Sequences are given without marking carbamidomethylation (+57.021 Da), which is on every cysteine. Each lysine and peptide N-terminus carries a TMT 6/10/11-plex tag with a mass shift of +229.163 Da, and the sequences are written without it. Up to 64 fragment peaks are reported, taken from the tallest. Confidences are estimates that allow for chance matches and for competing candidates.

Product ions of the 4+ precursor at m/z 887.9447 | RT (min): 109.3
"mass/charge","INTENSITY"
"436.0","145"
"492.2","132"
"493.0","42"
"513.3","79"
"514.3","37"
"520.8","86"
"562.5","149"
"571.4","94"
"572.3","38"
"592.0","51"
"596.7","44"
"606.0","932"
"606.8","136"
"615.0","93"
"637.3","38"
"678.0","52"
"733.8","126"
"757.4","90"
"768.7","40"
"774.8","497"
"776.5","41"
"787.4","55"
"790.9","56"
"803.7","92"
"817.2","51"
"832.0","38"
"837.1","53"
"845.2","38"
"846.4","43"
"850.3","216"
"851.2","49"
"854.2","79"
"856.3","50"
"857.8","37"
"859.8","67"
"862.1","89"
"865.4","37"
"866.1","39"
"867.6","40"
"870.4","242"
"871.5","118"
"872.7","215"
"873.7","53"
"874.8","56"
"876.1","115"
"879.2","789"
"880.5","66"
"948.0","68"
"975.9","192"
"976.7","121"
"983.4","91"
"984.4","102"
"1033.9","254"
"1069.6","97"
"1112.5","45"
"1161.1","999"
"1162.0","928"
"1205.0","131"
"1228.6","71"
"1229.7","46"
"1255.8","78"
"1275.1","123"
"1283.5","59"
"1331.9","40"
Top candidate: SPVPFLLGTSPSADGPDSFSCVFEAILESHR
Confidence in the match: 90%
Mods: only the fixed ones
Chemical formula: C156[13C]4H243N38[15N]O50S
Monoisotopic mass: 3547.7496 Da
Intensity explained: 37%
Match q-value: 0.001
Source protein: PH and SEC7 domain-containing protein 1 (Psd, Q5DTT2)
Position in protein: 384-414
Taxon: Mus musculus
Measured neutral mass: 3547.750 Da
Residues the ladder does not order: S1-V3, P4-F5, S12-A13, G15-R31
Matched peaks: 975.9 y17^2+ | 1033.9 y18^2+ | 1112.5 y20^2+ | 1161.1 y21^2+ | 774.8 y21^3+ | 1205.0 y22^2+ | 803.7 y22^3+ | 1283.5 y24^2+ | 513.3 b3 | 757.4 b5 | 870.4 b6 | 436.0 b6^2+ | 983.4 b7 | 520.8 b8^2+ | 571.4 b9^2+ | 1228.6 b10 | 615.0 b10^2+ | 871.5 b6 M+1 | 1229.7 b10 M+1

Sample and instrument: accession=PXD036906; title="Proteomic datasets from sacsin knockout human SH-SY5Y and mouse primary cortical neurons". The sample was obtained from Mus musculus. Digested with trypsin. Method used for fragmentation: CID. Fragments were measured at unit resolution, so match them within 0.5 m/z.